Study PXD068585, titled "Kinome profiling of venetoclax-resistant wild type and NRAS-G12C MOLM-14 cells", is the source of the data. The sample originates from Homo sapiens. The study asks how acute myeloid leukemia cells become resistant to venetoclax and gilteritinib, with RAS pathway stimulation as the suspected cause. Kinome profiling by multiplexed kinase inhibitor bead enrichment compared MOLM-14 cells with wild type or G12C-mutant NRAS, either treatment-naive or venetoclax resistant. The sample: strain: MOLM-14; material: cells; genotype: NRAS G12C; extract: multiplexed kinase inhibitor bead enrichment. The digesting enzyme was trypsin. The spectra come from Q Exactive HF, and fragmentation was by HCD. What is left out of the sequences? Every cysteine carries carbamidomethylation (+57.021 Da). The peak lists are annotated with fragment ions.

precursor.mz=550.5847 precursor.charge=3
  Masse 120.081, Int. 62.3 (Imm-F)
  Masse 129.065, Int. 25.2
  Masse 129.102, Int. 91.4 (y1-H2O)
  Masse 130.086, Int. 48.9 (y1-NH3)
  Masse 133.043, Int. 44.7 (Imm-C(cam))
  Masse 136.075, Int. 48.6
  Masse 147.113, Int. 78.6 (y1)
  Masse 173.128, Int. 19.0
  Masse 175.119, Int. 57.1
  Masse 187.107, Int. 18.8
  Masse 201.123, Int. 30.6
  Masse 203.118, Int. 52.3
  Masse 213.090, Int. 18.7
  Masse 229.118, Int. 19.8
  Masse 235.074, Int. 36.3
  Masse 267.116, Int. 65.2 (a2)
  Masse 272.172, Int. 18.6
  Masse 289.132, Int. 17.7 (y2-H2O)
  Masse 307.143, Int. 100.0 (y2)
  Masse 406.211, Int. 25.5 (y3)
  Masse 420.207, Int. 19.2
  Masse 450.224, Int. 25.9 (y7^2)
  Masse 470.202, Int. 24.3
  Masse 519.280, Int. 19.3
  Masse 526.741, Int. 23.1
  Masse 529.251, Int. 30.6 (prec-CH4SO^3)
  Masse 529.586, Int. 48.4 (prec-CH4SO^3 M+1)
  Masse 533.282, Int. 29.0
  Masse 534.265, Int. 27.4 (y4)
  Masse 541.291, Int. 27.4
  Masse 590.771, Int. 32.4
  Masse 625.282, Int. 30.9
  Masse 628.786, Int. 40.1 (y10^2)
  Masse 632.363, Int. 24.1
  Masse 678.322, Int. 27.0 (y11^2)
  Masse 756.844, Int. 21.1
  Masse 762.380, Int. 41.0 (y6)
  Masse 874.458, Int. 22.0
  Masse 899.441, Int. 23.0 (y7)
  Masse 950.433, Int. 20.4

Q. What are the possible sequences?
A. M[Oxidation]FVNNEHDLQVCK - almost certain

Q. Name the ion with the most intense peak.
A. Ion: y2. m/z: 307.143. Corresponds to the last 2 residues (CK), charge 1+.

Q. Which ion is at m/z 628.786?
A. That peak, m/z 628.786, is y10^2: the last 10 residues (NNEHDLQVCK), charge 2+.

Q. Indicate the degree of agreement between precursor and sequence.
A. Computed m/z 550.5852, giving -0.9 ppm error.

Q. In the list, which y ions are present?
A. y1, y2, y3, y4, y6, y7, y10 and y11.